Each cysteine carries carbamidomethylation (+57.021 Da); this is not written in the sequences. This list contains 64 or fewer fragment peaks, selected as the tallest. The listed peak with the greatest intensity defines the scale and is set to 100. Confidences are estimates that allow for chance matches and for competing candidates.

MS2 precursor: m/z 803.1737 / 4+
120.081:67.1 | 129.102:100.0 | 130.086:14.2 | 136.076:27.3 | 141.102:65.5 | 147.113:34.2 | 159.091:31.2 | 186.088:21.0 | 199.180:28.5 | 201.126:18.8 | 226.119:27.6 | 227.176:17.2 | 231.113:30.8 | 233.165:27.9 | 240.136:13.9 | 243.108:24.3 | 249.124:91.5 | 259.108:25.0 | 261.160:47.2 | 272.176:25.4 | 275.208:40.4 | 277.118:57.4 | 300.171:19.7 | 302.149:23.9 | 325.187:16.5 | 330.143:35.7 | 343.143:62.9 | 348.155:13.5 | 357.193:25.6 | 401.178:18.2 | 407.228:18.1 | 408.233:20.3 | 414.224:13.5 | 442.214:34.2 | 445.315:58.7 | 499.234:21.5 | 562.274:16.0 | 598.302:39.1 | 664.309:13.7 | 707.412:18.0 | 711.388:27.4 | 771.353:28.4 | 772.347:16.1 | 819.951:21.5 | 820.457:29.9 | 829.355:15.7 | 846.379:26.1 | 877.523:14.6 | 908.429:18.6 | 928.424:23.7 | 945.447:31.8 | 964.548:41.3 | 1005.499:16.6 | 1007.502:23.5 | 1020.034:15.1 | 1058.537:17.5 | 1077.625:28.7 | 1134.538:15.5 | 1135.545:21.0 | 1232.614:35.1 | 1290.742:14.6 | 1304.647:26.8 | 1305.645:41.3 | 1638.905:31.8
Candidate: EFAPMNVGVILSGGQAPGGHNVISGLFDGIKK
Chance of being right: 90%
PTMs: none
Formula: C144H229N39O42S
Error: -1.4 ppm
Share of listed intensity explained: 69%
Backbone bonds with an ion: 15 of 31
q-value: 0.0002
Assigned peaks:
129.102: y1-H2O
249.124: a2
120.081: immonium F
343.143: int(PMN)
445.315: y4
277.118: b2
261.160: int(LF)
964.548: y9
275.208: y2
598.302: int(PMNVGV)
330.143: b3-H2O
442.214: int(PMNV)
147.113: y1
945.447: b9
1638.905: y16
820.457: y16²⁺ isotope
1077.625: y10
199.180: int(IL-CO)
771.353: b7-H2O
233.165: int(LF-CO)
226.119: int(APG)
846.379: b8
259.108: b2-H2O
243.108: int(GGQ)
928.424: b9-NH3
819.951: y16²⁺
499.234: int(PMNVG)
186.088: int(GQ)
201.126: int(LS)
707.412: y6
1058.537: b10
227.176: int(IL)
772.347: b7-NH3
562.274: int(PGGHNV)
829.355: b8-NH3
1020.034: y21²⁺
877.523: y8
1290.742: y12
130.086: y1-NH3
348.155: b3

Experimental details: The proteins underwent trypsin digestion. Measured on Q Exactive HF (HCD).